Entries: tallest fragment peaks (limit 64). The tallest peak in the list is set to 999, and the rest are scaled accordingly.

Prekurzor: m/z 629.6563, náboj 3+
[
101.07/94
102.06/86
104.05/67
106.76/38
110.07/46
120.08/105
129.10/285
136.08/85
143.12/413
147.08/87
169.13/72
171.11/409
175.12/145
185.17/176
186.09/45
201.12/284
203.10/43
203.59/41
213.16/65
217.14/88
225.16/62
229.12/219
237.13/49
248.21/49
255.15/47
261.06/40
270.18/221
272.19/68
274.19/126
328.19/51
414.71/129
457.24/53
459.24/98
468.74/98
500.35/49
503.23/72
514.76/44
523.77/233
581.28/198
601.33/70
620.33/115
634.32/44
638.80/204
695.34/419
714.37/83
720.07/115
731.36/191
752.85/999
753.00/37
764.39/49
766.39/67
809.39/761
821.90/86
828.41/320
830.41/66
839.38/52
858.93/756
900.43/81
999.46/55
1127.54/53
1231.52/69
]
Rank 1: AVVIDIDDETGEAREVR
Certainty: confident
Mods: none | Explained intensity: 64% | Backbone bonds with an ion: 10 of 16 | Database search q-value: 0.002 | Source protein: TIGR00282 family metallophosphoesterase (SAMN02745219_00351, A0A1M6B8Y6) | Measured neutral mass: 1885.947 Da | Residues the ladder does not order: A1-V2, T10-E15
What each peak is:
y13++: 752.85
y14++: 809.39
y15++: 858.93
y12++: 695.34
a2: 143.12
b2: 171.11
int. ID-CO: 201.12
y9++: 523.77
b3: 270.18
int. ID: 229.12
y11++: 638.80
y10++: 581.28
int. VI-CO: 185.17
y1: 175.12
y2: 274.19
y8++: 459.24
imm(E): 102.06
int. VI: 213.16
int. VID: 328.19
y9-H2O++: 514.76

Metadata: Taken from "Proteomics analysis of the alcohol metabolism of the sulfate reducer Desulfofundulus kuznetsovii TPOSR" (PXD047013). Species sampled: Desulfofundulus sp. TPOSR. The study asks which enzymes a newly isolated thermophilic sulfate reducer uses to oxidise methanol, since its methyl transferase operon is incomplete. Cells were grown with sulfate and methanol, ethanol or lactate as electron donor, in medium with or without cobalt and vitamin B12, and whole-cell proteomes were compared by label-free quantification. Peptides were generated by digestion with trypsin. Fragmentation was carried out by HCD, with Orbitrap Exploris 480 as the instrument.